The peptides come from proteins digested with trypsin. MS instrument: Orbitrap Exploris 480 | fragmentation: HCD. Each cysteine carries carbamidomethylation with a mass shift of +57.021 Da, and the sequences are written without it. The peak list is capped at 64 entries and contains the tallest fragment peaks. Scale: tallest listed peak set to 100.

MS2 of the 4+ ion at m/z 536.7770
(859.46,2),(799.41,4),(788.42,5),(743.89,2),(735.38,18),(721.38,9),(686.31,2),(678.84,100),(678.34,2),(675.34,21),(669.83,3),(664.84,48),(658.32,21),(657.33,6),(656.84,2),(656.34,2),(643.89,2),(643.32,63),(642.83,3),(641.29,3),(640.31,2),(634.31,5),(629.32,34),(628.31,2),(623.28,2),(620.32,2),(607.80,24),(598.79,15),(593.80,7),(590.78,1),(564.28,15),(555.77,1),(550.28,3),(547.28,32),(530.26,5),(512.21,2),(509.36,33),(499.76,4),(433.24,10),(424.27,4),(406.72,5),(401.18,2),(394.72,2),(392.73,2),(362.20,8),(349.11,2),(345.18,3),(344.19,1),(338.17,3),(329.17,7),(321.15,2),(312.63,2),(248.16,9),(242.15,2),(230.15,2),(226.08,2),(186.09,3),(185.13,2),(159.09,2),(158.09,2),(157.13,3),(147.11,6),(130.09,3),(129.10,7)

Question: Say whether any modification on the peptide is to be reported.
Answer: No, there is none to report.

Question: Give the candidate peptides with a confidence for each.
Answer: LARGREEWESAALQNANTK
Certainty: almost certain, 99%

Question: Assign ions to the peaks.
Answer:
147.11 → y1
248.16 → y2
362.20 → y3
433.24 → y4
547.28 → y5
675.34 → y6
338.17 → y6^2+
788.42 → y7
394.72 → y7^2+
859.46 → y8
185.13 → b2
406.72 → b7^2+
499.76 → b8^2+
564.28 → b9^2+
607.80 → b10^2+
643.32 → b11^2+
678.84 → b12^2+
735.38 → b13^2+
799.41 → b14^2+
129.10 → y1-H2O
130.09 → y1-NH3
230.15 → y2-H2O
344.19 → y3-H2O
345.18 → y3-NH3
530.26 → y5-NH3
657.33 → y6-H2O
658.32 → y6-NH3
329.17 → y6-H2O^2+
555.77 → b9-NH3^2+
598.79 → b10-H2O^2+
634.31 → b11-H2O^2+
669.83 → b12-H2O^2+
157.13 → a2
158.09 → NA-CO internal
186.09 → NA internal
242.15 → LQ internal
401.18 → NANT internal
159.09 → imm. W